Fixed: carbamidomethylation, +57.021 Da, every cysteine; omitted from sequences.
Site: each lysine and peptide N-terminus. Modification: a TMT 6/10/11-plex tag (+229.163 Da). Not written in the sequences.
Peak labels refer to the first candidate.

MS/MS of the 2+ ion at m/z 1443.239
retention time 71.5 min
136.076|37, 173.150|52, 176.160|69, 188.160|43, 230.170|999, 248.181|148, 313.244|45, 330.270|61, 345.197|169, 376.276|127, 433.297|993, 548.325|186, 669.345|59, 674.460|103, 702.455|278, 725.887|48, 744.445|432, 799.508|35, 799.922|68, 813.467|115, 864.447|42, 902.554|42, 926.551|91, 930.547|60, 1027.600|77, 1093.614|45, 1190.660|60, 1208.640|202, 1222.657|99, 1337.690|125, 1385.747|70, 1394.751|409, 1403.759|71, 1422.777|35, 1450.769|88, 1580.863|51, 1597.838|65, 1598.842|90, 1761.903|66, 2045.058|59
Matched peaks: imm. Y 136.076 | whole tag 230.170 | b1 345.197 | y1 376.276 | y2 433.297 | y3 548.325 | a2 674.460 | b2 702.455 | y5 744.445 | b3 799.508 | y6-H3PO4 813.467 | a4 902.554 | y7-H3PO4 926.551 | b4 930.547 | y8-H3PO4 1027.600 | b5 1093.614 | y9-H3PO4 1190.660 | b6 1208.640 | b7 1337.690 | a8 1422.777 | b8 1450.769 | b9 1597.838 | b9+i 1598.842
Possible identities:
1. DKPMYDEIFYTLS(ph)PVDGK (prob. 99%)
Mods: phosphorylation on S13
Formula: C121[13C]12H205N23[15N]3O40PS
Monoisotopic mass: 2884.4578 Da
Bond coverage: 13 of 17

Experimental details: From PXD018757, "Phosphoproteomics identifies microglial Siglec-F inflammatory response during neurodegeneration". Origin (species): Mus musculus. Conditions of this sample: method: TMT labelled, phosphopeptide enrichment, LC-MS/MS. Proteins were digested with trypsin. The technique used to fragment the peptides was HCD.